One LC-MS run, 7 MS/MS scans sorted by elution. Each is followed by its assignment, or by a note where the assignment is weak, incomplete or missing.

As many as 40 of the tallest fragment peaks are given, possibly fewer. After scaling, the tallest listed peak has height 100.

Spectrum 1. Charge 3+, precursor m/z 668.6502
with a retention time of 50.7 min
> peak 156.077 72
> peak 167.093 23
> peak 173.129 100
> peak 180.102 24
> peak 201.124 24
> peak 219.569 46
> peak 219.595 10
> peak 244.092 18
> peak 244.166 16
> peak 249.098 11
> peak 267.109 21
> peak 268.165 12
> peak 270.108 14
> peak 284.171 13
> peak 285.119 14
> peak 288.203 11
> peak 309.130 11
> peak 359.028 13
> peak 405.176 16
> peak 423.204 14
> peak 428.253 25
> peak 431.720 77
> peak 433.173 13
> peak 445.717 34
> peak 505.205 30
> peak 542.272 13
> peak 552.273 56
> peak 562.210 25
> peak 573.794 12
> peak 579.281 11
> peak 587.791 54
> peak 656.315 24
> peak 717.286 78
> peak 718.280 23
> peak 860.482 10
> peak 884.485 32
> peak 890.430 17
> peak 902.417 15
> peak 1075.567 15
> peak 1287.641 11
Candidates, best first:
1. SLFH(cam)NPHVNALPDGYEH [moderate, 70%]
2. another sequence or form [very weak, 30%]
What each peak is: 156.08 is y1 | 173.13 is a2 | 201.12 is b2 | 267.11 is y2-H2O | 270.11 is int PDG | 285.12 is y2 | 309.13 is int H(cam)N | 433.17 is int PDGY | 445.72 is b7^2 | 505.21 is y4 | 542.27 is b4 | 552.27 is b9^2 | 579.28 is b10-NH3^2 | 587.79 is b10^2 | 656.32 is b5 | 717.29 is y6 | 890.43 is b7 | 902.42 is y15^2

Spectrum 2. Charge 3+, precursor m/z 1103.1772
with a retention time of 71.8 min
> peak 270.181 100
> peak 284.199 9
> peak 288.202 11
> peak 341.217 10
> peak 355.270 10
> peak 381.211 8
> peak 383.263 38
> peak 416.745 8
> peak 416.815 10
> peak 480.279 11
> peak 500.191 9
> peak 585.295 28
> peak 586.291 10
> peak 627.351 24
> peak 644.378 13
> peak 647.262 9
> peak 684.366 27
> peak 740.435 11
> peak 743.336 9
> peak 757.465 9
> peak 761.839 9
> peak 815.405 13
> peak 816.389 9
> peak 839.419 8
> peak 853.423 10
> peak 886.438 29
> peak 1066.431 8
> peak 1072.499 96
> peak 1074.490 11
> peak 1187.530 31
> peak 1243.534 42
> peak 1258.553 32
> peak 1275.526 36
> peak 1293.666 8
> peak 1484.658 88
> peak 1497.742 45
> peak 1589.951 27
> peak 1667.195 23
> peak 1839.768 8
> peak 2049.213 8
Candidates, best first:
1. GLVILNFPC(cam)NQFGSQM(ox)PEADGEAMVC(cam)HLR picked at isotope +1 [strong, 85%]
2. another sequence or form [very weak, 15%]
Backbone bonds with an ion: 12 of 28
Residues whose order the peaks leave open: G1-V3, L5-F7, P8-M16, P17-E18, G21-E22, C26-H27, L28-R29
What each peak is: 270.18 is b3 | 288.20 is y2 | 341.22 is int ILN | 355.27 is a4 | 383.26 is b4 | 500.19 is int PC(cam)NQ | 585.30 is y4 | 647.26 is int PC(cam)NQF | 684.37 is y5 | 740.44 is b7-NH3 | 757.47 is b7 | 815.41 is y6 | 886.44 is y7 | 1072.50 is y9 | 1187.53 is y10 | 1243.53 is y22-CH4SO^2 | 1258.55 is y11 | 1275.53 is y22^2 | 1484.66 is y13

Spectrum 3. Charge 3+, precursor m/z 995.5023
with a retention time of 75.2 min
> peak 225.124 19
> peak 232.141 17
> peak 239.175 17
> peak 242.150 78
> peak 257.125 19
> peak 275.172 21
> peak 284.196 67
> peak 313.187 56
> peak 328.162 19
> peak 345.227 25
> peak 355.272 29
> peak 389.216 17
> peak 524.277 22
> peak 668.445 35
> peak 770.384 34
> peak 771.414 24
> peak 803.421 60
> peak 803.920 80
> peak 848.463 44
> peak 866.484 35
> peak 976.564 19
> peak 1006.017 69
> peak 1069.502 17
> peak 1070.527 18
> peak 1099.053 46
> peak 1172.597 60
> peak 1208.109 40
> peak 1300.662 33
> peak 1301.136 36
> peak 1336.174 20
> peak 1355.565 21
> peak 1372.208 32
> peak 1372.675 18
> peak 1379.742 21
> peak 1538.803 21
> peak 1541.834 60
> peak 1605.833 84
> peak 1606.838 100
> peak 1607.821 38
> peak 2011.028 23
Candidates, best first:
1. LQAAGQAFGEPFEVSILRPSDFSFNAGK picked at isotope +1 [moderate, 75%]
2. LQAAGQ(deam)AFGEPFEVSILRPSDFSFNAGK [very weak, 15%]
Organism: Drosophila melanogaster
What each peak is (best match): 225.12 is b2-NH3 | 242.15 is b2 | 257.13 is int AGQ | 275.17 is y3 | 313.19 is b3 | 328.16 is int QAAG | 389.22 is y4 | 770.38 is y7 | 1006.02 is y18^2 | 1069.50 is y10 | 1070.53 is b11 | 1099.05 is y20^2 | 1172.60 is y21^2 | 1208.11 is y22^2 | 1300.66 is y24^2 | 1336.17 is y25^2 | 1538.80 is y14 | 2011.03 is y18

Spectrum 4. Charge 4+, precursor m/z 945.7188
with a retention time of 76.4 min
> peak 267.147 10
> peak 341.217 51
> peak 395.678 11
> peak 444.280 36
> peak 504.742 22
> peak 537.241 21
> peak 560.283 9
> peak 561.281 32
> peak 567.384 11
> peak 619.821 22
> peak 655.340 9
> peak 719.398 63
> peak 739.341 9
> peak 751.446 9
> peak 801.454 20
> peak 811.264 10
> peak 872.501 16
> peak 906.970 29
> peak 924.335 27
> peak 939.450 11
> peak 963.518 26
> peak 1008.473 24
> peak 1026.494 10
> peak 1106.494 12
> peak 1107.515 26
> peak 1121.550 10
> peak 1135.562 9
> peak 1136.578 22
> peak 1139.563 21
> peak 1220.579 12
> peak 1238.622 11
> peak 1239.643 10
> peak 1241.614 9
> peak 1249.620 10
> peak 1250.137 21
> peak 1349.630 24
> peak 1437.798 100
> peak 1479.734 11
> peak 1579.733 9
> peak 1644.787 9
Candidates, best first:
1. HADNVTTSISLVAAELEDLHSGEQDTTAASM(ox)PLLPK picked at isotope +2 [moderate, 80%]
2. HADNVTTSISLVAAELEDLHSGEQ(deam)DTTAASM(ox)PLLPK picked at isotope +1 [very weak, 10%]
Organism: Drosophila melanogaster
What each peak is (best match): 504.74 is b10-H2O^2 | 537.24 is b5 | 561.28 is b11-H2O^2 | 567.38 is y5 | 619.82 is b12^2 | 655.34 is b13^2 | 739.34 is b7 | 801.45 is y7 | 872.50 is y8 | 939.45 is b9 | 1008.47 is b10-H2O | 1026.49 is b10 | 1121.55 is b11-H2O | 1139.56 is b11 | 1238.62 is b12 | 1644.79 is y16-NH3

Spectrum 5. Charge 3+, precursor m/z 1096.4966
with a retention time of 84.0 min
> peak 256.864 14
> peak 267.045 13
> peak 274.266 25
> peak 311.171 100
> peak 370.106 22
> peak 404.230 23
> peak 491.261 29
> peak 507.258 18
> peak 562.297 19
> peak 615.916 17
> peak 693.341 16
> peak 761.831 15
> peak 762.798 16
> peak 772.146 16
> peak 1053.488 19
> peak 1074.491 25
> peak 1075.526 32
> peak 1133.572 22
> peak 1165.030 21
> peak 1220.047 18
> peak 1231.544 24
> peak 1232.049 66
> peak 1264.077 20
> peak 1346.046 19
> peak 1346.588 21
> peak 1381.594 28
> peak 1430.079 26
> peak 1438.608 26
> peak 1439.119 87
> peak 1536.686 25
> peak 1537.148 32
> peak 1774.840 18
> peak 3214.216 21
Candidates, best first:
1. VNPVNANDWENGFFDRDSWSEIMASWAK picked at isotope +2 [moderate, 65%]
2. VNPVNANDWEN(deam)GFFDRDSWSEIMASWAK picked at isotope +1 [very weak, 20%]
3. another sequence or form [very weak, 15%]
Organism: Drosophila melanogaster
What each peak is (best match): 311.17 is b3 | 404.23 is y3 | 491.26 is y4 | 507.26 is b5-NH3 | 562.30 is y5 | 693.34 is y6 | 1231.54 is y20^2 | 1232.05 is y20^2 iso1 | 1381.59 is y23^2 | 1438.61 is y24^2 | 1439.12 is y24^2 iso1 | 1536.69 is y26^2

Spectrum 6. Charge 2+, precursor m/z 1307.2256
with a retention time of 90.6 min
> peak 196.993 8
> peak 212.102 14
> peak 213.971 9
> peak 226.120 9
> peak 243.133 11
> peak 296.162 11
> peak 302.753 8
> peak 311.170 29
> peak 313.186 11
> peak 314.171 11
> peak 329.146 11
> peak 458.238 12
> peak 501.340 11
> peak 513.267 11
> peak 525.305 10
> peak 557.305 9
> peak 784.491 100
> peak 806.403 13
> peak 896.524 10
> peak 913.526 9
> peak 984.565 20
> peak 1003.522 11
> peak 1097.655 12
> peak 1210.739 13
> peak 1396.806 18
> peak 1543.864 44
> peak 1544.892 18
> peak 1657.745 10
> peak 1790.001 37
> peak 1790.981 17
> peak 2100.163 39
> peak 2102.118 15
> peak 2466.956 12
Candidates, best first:
1. QALEAPNVFVFGELLAEPSVLQLK picked at isotope +1 [strong, 90%]
Backbone bonds with an ion: 11 of 23
Organism: Drosophila melanogaster
Residues whose order the peaks leave open: Q1-L3, E4-A5, P6-V8, F9-V10, G12-E13, P18-V20, L21-K24
What each peak is: 212.10 is int PN | 243.13 is int LE | 296.16 is b3-NH3 | 311.17 is int PNV | 313.19 is b3 | 314.17 is int ALE | 458.24 is int PNVF | 501.34 is y4 | 513.27 is b5 | 525.31 is int PSVLQ | 557.31 is int PNVFV | 784.49 is y7 | 806.40 is b8-NH3 | 913.53 is y8 | 984.57 is y9 | 1097.66 is y10 | 1210.74 is y11 | 1396.81 is y13 | 1543.86 is y14 | 1790.00 is y16 | 2100.16 is y19

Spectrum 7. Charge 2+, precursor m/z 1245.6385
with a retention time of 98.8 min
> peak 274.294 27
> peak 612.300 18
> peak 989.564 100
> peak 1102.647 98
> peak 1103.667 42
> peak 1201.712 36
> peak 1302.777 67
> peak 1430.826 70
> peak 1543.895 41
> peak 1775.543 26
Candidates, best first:
1. AMDQDEQQLQTVISDILTTALR picked at isotope +1 [strong, 90%]
Backbone bonds with an ion: 6 of 21
Residues whose order the peaks leave open: A1-Q8, S14-R22
What each peak is: 989.56 is y9 | 1102.65 is y10 | 1201.71 is y11 | 1302.78 is y12 | 1430.83 is y13 | 1543.90 is y14

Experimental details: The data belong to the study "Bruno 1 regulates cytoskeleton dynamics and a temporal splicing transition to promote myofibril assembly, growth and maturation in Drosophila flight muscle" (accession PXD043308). The biological material was derived from Drosophila melanogaster. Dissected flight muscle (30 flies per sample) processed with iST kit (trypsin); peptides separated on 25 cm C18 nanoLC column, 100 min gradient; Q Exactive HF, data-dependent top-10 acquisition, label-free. The sample: material: flight muscle. The digestion used trypsin. Fragmentation was carried out by HCD, with Q Exactive HF as the instrument.